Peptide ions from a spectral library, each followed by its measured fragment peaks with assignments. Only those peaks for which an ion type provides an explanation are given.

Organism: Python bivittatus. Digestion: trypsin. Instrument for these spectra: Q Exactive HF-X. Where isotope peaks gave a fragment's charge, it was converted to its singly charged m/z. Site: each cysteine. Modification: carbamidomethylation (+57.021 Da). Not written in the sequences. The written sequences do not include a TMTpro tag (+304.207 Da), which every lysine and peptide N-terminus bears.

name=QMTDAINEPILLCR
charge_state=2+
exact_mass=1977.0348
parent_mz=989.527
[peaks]
[175.119, 45] = y1
[305.214, 71] = whole tag
[433.273, 53] = b1
[564.313, 23] = b2
[771.455, 75] = y6
[780.389, 49] = b4
[964.510, 29] = b6
[1014.539, 27] = y8
[1127.621, 18] = y9
[1198.661, 100] = y10
[1207.594, 47] = b8
[1313.687, 20] = y11
[1414.737, 19] = y12
$$$$
Confidence: secure, 99%

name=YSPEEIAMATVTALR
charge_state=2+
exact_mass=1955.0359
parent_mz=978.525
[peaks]
[175.119, 6] = y1
[305.214, 4] = whole tag
[440.283, 6] = a1
[460.287, 1] = y4
[468.278, 15] = b1
[527.315, 2] = a2
[537.300, 1] = b2-H2O
[555.310, 12] = b2
[559.356, 1] = y5
[660.404, 2] = y6
[731.441, 2] = y7
[781.404, 2] = b4
[862.481, 3] = y8
[910.447, 8] = b5
[933.518, 5] = y9
[1023.531, 7] = b6
[1046.602, 6] = y10
[1094.568, 10] = b7
[1175.645, 5] = y11
[1225.609, 3] = b8
[1296.646, 2] = b9
[1304.689, 2] = y12
[1379.683, 1] = b10-H2O
[1401.740, 21] = y13
[1470.759, 1] = y14-H2O
[1478.754, 1] = b11-H2O
[1488.772, 18] = y14
[1956.041, 100] = parent
$$$$
Confidence: secure, 99%

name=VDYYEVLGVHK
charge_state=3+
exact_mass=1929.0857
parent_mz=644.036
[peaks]
[110.072, 27] = imm H
[136.076, 39] = imm Y
[293.113, 6] = internal YE
[305.214, 13] = whole tag
[404.283, 10] = b1
[451.320, 55] = y1
[519.310, 27] = b2
[570.368, 7] = y2-H2O
[588.379, 100] = y2
[682.373, 51] = b3
[687.447, 11] = y3
[744.469, 38] = y4
[817.442, 5] = a4
[845.437, 33] = b4
[857.553, 21] = y5
[956.620, 4] = y6
[974.479, 35] = b5
[1045.554, 4] = a6
[1073.548, 33] = b6
[1186.631, 8] = b7
[1243.654, 13] = b8
[1342.722, 3] = b9
$$$$
Confidence: secure, 99%